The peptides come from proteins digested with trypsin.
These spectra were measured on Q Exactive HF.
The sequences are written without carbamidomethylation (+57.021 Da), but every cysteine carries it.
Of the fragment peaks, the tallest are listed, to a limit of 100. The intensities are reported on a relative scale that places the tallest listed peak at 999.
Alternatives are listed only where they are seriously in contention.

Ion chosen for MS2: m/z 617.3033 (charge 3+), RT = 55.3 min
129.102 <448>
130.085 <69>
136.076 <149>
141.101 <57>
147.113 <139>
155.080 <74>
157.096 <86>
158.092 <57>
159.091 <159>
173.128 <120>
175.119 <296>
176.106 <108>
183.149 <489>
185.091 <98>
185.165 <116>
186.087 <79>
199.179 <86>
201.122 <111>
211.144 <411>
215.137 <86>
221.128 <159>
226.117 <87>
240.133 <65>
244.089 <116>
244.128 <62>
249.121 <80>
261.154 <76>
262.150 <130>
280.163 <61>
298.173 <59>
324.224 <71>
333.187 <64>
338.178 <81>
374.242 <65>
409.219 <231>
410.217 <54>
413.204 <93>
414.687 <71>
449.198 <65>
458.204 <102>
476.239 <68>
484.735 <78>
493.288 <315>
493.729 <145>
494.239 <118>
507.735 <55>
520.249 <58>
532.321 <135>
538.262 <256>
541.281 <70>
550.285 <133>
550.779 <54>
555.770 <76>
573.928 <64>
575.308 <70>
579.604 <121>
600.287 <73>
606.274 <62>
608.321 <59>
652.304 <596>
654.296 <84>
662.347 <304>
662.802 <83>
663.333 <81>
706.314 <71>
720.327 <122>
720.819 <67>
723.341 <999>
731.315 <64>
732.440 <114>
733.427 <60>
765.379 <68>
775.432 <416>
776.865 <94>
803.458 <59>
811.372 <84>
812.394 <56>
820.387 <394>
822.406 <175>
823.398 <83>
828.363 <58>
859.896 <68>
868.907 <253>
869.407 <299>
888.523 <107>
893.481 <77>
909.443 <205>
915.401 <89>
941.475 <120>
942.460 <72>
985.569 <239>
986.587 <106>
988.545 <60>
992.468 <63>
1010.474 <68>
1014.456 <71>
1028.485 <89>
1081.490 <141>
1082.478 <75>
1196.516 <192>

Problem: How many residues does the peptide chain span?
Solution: 17 amino acid residues.

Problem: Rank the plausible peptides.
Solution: {"LPSLDKDGDSVANEFSR": "confident, 99%"}

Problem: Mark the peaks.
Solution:
- 723.341: y6
- 652.304: y5
- 183.149: a2
- 211.144: b2
- 820.387: y15(2+)
- 869.407: y16(2+) isotope
- 175.119: y1
- 538.262: y4
- 868.907: y16(2+)
- 409.219: y3
- 909.443: y8
- 1196.516: y11
- 822.406: y7
- 1081.490: y10
- 262.150: y2
- 720.327: y13(2+)
- 579.604: y16(3+)
- 173.128: int(SL-28)
- 201.122: int(SL)
- 185.091: int(PS)
- 776.865: y14(2+)
- 413.204: int(PSLD)
- 1028.485: b10
- 157.096: int(PS-28)
- 654.296: y12-17(2+)
- 811.372: y15-18(2+)
- 186.087: int(AN)
- 555.770: b11-17(2+)
- 706.314: y6-17
- 859.896: y16-18(2+)
- 1010.474: b10-18
- 244.128: int(DK)
- 280.163: b3-18
- 298.173: b3
- 520.249: y4-18
- 158.092: y1-17